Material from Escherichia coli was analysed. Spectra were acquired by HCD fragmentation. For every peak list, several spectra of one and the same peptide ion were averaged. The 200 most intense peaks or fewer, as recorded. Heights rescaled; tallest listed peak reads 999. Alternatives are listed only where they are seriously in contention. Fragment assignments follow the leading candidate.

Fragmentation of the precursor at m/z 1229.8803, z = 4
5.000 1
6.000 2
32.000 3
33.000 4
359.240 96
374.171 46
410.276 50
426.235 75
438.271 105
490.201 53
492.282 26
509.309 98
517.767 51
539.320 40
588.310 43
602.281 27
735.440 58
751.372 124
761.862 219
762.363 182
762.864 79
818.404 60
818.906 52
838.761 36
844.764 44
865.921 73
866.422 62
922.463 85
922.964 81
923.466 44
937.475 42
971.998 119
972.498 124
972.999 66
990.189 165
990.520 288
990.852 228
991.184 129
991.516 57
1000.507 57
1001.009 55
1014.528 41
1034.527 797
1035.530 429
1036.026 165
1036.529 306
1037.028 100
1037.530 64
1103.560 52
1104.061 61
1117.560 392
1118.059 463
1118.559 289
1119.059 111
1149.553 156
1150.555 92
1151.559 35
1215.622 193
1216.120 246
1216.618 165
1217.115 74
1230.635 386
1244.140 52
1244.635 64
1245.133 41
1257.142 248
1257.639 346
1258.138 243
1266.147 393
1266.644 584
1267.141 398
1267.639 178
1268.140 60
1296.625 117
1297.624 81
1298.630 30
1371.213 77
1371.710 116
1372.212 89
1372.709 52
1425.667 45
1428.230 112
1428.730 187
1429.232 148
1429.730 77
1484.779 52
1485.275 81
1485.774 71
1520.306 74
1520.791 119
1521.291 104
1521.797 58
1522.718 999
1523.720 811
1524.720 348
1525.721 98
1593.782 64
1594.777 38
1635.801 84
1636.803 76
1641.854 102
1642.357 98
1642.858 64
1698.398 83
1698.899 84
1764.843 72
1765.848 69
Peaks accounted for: y3+ (359.240); y5+ (588.310); y6+ (751.372); y8+ (937.475); y9+ (1034.527); y9++ (517.767); y10+ (1149.553); y11+ (1296.625); y12+ (1425.667); y13+ (1522.718); y13++ (761.862); y14+ (1635.801); y14++ (818.404); y15+ (1764.843); y22++ (1244.140); b14+ (1593.782); b15++ (865.921); b16++ (922.463); b17++ (971.998); b18++ (1000.507); b20++ (1117.560); b22++ (1215.622); b23++ (1266.147); b25++ (1371.213); b26++ (1428.230); b27++ (1484.779); b27+++ (990.189); b28++ (1520.306); b23-H2O++ (1257.142); int(PEF) (374.171); int(TPIN) (426.235); int(PINI) (438.271); int(PINIA) (509.309); y13++ isotope (762.363); y13++ 2nd isotope (762.864); y14++ isotope (818.906); b15++ isotope (866.422); b16++ isotope (922.964); b16++ 2nd isotope (923.466); b17++ isotope (972.498); b17++ 2nd isotope (972.999); b27+++ isotope (990.520); b27+++ 2nd isotope (990.852); b27+++ 3rd isotope (991.184); b18++ isotope (1001.009); y9+ isotope (1035.530); y9+ 2nd isotope (1036.529); y9+ 3rd isotope (1037.530); b20++ isotope (1118.059); b20++ 2nd isotope (1118.559); b20++ 3rd isotope (1119.059); y10+ isotope (1150.555); y10+ 2nd isotope (1151.559); b22++ isotope (1216.120); b22++ 2nd isotope (1216.618); b22++ 3rd isotope (1217.115); y22++ isotope (1244.635); y22++ 2nd isotope (1245.133); b23-H2O++ isotope (1257.639); b23-H2O++ 2nd isotope (1258.138); b23++ isotope (1266.644); b23++ 2nd isotope (1267.141); b23++ 3rd isotope (1267.639); y11+ isotope (1297.624); y11+ 2nd isotope (1298.630); b25++ isotope (1371.710); b25++ 2nd isotope (1372.212); b25++ 3rd isotope (1372.709); b26++ isotope (1428.730); b26++ 2nd isotope (1429.232); b26++ 3rd isotope (1429.730); b27++ isotope (1485.275); b27++ 2nd isotope (1485.774); b28++ isotope (1520.791); b28++ 2nd isotope (1521.291); b28++ 3rd isotope (1521.797); y13+ isotope (1523.720); y13+ 2nd isotope (1524.720); y13+ 3rd isotope (1525.721); b14+ isotope (1594.777); y14+ isotope (1636.803); y15+ isotope (1765.848)
Peptide matches:
* ETIELAEQVNHTEVHLVGAYPVTPINIAIELPEFDPSVYNDAIR, 0.99
Formula: C222H343N55O71
Backbone bonds with an ion: 23 of 43
Protein's organism: Escherichia coli
Order taken from the database: E1-V14, A19-Y20, P21-V22, P24-I25, S37-V38, N40-D41, A42-R44